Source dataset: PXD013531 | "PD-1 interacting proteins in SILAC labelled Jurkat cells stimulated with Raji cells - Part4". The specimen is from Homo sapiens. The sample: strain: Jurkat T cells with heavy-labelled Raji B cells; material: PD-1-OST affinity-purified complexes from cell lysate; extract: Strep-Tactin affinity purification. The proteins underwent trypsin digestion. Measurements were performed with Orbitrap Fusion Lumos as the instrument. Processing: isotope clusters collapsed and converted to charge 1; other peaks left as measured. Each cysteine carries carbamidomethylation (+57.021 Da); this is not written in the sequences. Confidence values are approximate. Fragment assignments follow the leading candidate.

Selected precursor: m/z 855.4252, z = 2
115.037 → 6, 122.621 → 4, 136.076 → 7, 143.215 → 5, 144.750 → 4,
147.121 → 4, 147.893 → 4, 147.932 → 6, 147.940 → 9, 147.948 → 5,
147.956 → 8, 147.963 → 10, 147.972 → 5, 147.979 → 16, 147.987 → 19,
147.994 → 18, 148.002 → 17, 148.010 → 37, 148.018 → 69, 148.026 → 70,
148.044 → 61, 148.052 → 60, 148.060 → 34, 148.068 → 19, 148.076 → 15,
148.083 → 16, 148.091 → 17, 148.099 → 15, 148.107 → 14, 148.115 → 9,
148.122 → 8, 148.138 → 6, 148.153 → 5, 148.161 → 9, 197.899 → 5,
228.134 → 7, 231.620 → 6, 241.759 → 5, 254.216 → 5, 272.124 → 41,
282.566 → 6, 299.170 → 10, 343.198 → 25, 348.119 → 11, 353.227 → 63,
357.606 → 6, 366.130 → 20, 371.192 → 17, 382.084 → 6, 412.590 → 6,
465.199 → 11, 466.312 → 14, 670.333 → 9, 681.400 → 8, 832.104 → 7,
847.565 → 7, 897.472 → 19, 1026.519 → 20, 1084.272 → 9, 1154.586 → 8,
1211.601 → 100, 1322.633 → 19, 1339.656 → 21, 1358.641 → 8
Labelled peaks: 1211.601 -> y(11), 353.227 -> y(3), 272.124 -> b(3), 343.198 -> a(4), 1339.656 -> y(12), 1026.519 -> y(9), 897.472 -> y(8), 1322.633 -> y(12)-NH3, 371.192 -> b(4), 466.312 -> y(4), 670.333 -> y(12)++, 1154.586 -> y(10), 681.400 -> y(6)
Leading candidate: VGDVQGQESESQLPTK(+8.01) 99%
Chemical formula: C64[13C]6H116N18[15N]2O29
Theoretical neutral mass: 1708.8359 Da
Bonds covered: 9 of 15
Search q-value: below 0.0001
Protein match: Deubiquitinating protein VCPIP1 (VCPIP1, Q96JH7)
Protein positions: 676-691
Measured neutral mass: 1708.836 Da
Order taken from the database: V1-D3, S9-E10, S11-Q12, P14-K16